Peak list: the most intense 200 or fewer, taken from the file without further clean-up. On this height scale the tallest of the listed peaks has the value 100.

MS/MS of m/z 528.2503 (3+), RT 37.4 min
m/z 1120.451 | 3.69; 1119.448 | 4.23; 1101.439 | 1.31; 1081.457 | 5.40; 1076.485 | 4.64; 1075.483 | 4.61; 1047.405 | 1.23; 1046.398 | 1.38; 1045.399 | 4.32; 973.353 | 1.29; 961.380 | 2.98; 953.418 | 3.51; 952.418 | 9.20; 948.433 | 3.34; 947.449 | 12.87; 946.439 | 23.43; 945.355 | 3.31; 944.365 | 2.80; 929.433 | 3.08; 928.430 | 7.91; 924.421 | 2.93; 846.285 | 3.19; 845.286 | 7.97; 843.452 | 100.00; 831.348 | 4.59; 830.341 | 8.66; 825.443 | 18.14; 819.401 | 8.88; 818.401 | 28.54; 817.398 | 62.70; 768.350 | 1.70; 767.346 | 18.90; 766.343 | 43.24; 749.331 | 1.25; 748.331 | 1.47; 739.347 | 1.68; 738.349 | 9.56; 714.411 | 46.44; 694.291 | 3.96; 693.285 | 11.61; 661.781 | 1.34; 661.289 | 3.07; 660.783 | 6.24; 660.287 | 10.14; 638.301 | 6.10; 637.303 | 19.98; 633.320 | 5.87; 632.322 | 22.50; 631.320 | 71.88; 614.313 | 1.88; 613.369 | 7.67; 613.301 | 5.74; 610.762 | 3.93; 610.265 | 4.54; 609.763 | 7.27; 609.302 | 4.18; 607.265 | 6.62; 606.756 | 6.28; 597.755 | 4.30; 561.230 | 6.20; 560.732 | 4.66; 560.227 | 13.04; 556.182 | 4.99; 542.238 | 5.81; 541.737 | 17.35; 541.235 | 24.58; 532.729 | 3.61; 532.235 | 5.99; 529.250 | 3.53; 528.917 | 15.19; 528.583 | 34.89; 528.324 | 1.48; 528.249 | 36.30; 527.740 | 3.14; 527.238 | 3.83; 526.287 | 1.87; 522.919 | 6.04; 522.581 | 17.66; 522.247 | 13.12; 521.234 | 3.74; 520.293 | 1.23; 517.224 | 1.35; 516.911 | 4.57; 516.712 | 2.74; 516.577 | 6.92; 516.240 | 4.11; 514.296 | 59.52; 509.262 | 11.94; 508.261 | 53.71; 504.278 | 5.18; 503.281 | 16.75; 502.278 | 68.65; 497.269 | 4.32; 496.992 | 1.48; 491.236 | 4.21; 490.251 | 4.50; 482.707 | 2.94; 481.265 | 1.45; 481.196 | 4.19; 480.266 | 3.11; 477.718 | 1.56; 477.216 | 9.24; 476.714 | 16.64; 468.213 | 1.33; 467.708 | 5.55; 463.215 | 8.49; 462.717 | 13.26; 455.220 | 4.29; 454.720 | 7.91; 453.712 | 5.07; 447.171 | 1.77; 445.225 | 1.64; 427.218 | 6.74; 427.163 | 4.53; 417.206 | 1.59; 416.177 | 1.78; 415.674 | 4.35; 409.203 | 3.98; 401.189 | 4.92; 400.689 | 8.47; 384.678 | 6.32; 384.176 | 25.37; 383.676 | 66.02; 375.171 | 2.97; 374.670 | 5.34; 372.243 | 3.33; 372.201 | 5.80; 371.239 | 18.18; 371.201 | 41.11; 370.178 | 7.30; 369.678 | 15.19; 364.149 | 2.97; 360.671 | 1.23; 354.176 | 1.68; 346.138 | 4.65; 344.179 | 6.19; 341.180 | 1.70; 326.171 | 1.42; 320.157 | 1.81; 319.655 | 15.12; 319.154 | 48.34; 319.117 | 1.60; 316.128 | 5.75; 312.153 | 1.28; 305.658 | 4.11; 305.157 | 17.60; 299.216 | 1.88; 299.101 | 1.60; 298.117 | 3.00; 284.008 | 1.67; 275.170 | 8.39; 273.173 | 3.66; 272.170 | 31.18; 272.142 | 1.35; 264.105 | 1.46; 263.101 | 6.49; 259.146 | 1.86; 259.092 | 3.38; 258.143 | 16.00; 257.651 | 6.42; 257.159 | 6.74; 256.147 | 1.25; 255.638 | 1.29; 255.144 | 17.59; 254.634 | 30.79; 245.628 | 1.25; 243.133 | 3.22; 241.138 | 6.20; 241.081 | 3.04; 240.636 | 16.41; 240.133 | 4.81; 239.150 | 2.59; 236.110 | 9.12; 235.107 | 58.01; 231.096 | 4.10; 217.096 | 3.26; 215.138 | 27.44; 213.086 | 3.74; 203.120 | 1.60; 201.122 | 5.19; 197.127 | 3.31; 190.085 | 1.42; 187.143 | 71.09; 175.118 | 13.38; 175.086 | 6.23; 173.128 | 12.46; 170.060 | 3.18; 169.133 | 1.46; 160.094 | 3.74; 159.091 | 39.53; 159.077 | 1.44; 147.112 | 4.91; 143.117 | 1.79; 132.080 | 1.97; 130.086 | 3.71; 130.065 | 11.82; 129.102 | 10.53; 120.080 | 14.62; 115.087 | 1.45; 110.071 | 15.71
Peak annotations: imm. H (110.071); b2-17^2+ (120.080); imm. W (159.091); imm. W 13C (160.094); int VP-28 (169.133); y1 (175.118); int VP (197.127); int EE-28 (231.096); b2-17 (239.150); int EE-18 (241.081); b4-18^2+ (245.628); b4^2+ (254.634); y2-17 (255.144); y2-17 13C (256.147); int EE (259.092); y2 (272.170); y2 13C (273.173); int EW-18 (298.117); int EW (316.128); b5^2+ (319.154); b5^2+ 13C (319.655); b5^2+ 13C2 (320.157); b3-17 (354.176); b3 (371.201); y3 (371.239); b3 13C (372.201); y3 13C (372.243); b6-18^2+ (374.670); b6-18^2+ 13C (375.171); b6^2+ (383.676); b6^2+ 13C (384.176); b6^2+ 13C2 (384.678); y6-17^2+ (400.689); y6-17^2+ 13C (401.189); y6^2+ (409.203); int WEM (447.171); b7-18^2+ (467.708); b7-18^2+ 13C (468.213); b7^2+ (476.714); b7^2+ 13C (477.216); b7^2+ 13C2 (477.718); a4 (480.266); a4 13C (481.265); b4-18 (490.251); b4-17 (491.236); y4 (502.278); y4 13C (503.281); b4 (508.261); b4 13C (509.262); precursor-18^3+ (522.247); precursor-18^3+ 13C (522.581); precursor-18^3+ 13C2 (522.919); precursor^3+ (528.249); precursor^3+ 13C (528.583); precursor^3+ 13C2 (528.917); precursor^3+ 13C3 (529.250); b8-18^2+ (532.235); b8^2+ (541.235); b8^2+ 13C (541.737); b8^2+ 13C2 (542.238); b9-18^2+ (597.755); b9^2+ (606.756); y5 (631.320); y5 13C (632.322); y5 13C2 (633.320); b5 (637.303); b5 13C (638.301); a6 (738.349); a6 13C (739.347); b6-18 (748.331); b6-18 13C (749.331); b6 (766.343); b6 13C (767.346); b6 13C2 (768.350); y6 (817.398); y6 13C (818.401); y6 13C2 (819.401); y7-18 (928.430); y7-18 13C (929.433); y7 (946.439); y7 13C (947.449); b7 (952.418); b7 13C (953.418); y8 (1075.483); y8 13C (1076.485); b8 (1081.457)
Plausible peptides: {"RVDHEEWEMVPR": 0.99}
Mods: none
Calculated monoisotopic mass: 1581.7358 Da
Share of listed intensity explained: 58%
Species: Homo sapiens
Neutral mass: 1581.729 Da
Order not shown by the fragments: R1-D3

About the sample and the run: The sample analysed here came from Homo sapiens. Fragment ions were generated by HCD.